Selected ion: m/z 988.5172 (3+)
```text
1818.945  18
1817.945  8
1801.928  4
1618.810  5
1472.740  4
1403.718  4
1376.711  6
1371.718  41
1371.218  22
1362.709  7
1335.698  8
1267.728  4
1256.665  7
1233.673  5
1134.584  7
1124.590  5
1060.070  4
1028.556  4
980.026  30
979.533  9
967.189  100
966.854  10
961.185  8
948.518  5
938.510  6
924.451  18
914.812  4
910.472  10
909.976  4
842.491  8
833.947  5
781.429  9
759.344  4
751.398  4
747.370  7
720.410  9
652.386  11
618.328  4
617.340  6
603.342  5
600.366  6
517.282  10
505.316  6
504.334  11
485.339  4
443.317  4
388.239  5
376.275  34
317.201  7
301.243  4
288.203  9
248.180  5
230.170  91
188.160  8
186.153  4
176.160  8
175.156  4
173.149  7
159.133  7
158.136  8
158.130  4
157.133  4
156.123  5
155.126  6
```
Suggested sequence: (+229.16)-SAETEK(+229.16)EM(+15.99)ANMK(+229.16)EEFEK(+229.16)
Certainty: 60%
Other candidates: (+229.16)-SAETEK(+229.16)EMANM(+15.99)K(+229.16)EEFEK(+229.16), 40%
Source protein: Myosin-1 (MYH1, Q8MJV0)
Location: 845-861
Organism: Equus caballus
Measured neutral mass: 2962.530 Da
What each peak is (first sequence): cleaved tag = 230.170 | b1 = 317.201 | y1 = 376.275 | b2 = 388.239 | y2 = 505.316 | b3 = 517.282 | b7^2 = 617.340 | b4 = 618.328 | y3 = 652.386 | b5 = 747.370 | y4 = 781.429 | y5 = 910.472 | parent-CH4SO^3 = 967.189 | b7 = 1233.673 | y6 = 1267.728
Further peaks fit a co-eluting peptide: (+229.16)-VRDLEGEVESEQK(+229.16) [z=2] - b2 = 485.339 | y2 = 504.334 | b3 = 600.366 | y4 = 720.410 | b5 = 842.491 | y6 = 948.518 | b7 = 1028.556 | y8 = 1134.584 | b9 = 1256.665 | y10 = 1376.711 | b11 = 1472.740

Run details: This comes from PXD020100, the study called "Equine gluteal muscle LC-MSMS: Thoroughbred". Source species: Equus caballus. The study asks which muscle proteins and pathways underlie susceptibility to recurrent exertional rhabdomyolysis in Thoroughbred racehorses. Gluteus medius biopsies from race-trained mares taken after exercise were compared between healthy controls and RER-susceptible horses (between episodes) by TMT-labelled quantitative proteomics; dantrolene-treated susceptible horses were studied by RNA-seq. The single deposited run is a merged TMT11 multiplex containing all samples. The sample: strain: Thoroughbred; material: gluteus medius muscle; mixed groups: 5 RER-susceptible and 5 control horses in one TMT11 multiplex. Digestion protease: trypsin. The instrument in this experiment was Q Exactive HF.